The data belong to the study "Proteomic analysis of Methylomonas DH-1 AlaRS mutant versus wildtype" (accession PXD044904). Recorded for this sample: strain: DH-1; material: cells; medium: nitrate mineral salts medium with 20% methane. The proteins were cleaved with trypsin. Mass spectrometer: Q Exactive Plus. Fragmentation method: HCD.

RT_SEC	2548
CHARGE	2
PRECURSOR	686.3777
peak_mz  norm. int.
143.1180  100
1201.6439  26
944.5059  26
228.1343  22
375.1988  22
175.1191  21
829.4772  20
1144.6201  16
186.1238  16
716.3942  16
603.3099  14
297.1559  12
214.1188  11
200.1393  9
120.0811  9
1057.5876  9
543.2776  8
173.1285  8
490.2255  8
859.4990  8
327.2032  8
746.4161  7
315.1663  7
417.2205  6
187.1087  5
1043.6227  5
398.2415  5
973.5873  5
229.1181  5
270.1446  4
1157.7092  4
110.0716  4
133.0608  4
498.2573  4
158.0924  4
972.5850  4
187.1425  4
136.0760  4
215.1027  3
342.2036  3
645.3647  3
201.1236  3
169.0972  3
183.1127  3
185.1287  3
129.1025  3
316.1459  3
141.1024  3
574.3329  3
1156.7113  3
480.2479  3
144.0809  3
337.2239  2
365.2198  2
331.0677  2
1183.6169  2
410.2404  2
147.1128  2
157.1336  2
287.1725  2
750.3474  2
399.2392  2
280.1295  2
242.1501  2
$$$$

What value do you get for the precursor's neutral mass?
Multiplying (m/z − 1.00728) by 2 gives a neutral mass of 1370.741 Da.

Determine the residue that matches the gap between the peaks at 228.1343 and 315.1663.
Gap 87.0320: serine (S), residue mass 87.0320.

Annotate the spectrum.
y1+ +R (175.1191), y3+ +AE (375.1988), y4+ +D (490.2255), y5+ +L (603.3099), y6+ +L (716.3942), y7+ +L (829.4772), y8+ +D (944.5059), y9+ +I (1057.5876), y10+ +S (1144.6201), y11+ +G (1201.6439), b2+ +(cam)-LG (228.1343), b3+ +S (315.1663), b5+ +ID (543.2776), y1-NH3+ (158.0924), b3-H2O+ (297.1559), b4-H2O+ (410.2404), a1+ (143.1180), a2+ (200.1393), a3+ (287.1725), internal SI-CO (173.1285), internal SI-H2O (183.1127), internal SI (201.1236), internal ID (229.1181), internal IDL (342.2036)

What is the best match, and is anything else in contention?
(cam)-LGSIDLLLDAER (prob. 85%)

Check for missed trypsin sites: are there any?
Count: 0.

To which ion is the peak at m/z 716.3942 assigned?
The peak at m/z 716.3942 is the ion y6+, which here means the last 6 residues (LLDAER), charge 1+.